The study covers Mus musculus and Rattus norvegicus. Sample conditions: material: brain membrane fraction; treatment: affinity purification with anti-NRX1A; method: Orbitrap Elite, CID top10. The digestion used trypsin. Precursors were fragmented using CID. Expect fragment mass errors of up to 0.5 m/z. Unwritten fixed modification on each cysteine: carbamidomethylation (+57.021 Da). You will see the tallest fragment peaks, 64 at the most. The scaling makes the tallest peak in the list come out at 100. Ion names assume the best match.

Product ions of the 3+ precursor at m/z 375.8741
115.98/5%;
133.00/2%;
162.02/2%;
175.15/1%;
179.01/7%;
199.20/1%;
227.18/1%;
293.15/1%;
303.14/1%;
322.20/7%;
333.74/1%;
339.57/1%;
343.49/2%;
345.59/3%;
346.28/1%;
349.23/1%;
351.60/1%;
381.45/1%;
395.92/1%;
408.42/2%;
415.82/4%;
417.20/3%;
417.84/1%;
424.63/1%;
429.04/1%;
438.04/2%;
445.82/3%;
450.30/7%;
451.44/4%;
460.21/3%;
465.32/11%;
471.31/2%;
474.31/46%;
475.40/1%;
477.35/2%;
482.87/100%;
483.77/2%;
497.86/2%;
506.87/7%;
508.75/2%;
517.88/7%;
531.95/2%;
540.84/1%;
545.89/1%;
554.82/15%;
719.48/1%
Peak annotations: 179.01 is y1 | 450.30 is y8(2+) | 506.87 is y9(2+) | 477.35 is b4 | 417.20 is b7(2+) | 445.82 is b8(2+) | 474.31 is b9(2+) | 465.32 is b9-H2O(2+)
Shortlist:
1) ILHIKVEGGC: 0.99
Formula: C49H84N14O14S | Mass error: -0.7 ppm | Explained intensity: 32% | Cleavages seen: 6 of 9 | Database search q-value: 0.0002 | Measured neutral mass: 1124.600 Da